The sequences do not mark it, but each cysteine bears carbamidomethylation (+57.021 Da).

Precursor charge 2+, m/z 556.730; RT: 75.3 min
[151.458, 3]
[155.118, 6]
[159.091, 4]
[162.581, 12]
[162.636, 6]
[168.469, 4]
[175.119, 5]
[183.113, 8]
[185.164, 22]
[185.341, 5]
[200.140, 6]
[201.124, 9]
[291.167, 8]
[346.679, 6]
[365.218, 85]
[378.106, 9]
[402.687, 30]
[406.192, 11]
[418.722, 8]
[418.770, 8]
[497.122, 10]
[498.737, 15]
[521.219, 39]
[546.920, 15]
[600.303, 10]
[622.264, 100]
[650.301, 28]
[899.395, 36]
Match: [Gln->pyro-Glu]-QVS[Phospho]LTDDGSK 99%
Modifications: cyclisation to pyroglutamate on the N-terminus and phosphorylation on S3
Chemical formula: C42H70N11O22P
Source protein: IQ motif and SEC7 domain-containing protein 1 isoform X1 (iqsec1b, A0A6P6QDF7)
Residues: 310-319
Measured neutral mass: 1111.445 Da
Residues whose order the peaks leave open: Q1-S3, G8-K10
Labelled peaks: 622.264 y6, 521.219 y5, 402.687 y8-H3PO4++, 406.192 y4, 378.106 b3, 291.167 y3, 183.113 a2

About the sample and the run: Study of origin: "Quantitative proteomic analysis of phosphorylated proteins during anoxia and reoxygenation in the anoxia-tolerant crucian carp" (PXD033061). Derived from Carassius carassius. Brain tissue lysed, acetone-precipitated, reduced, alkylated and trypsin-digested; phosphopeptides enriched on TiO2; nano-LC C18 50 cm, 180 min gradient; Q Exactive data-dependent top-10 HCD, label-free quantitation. Proteins were proteolysed with trypsin. Spectra were acquired on Q Exactive.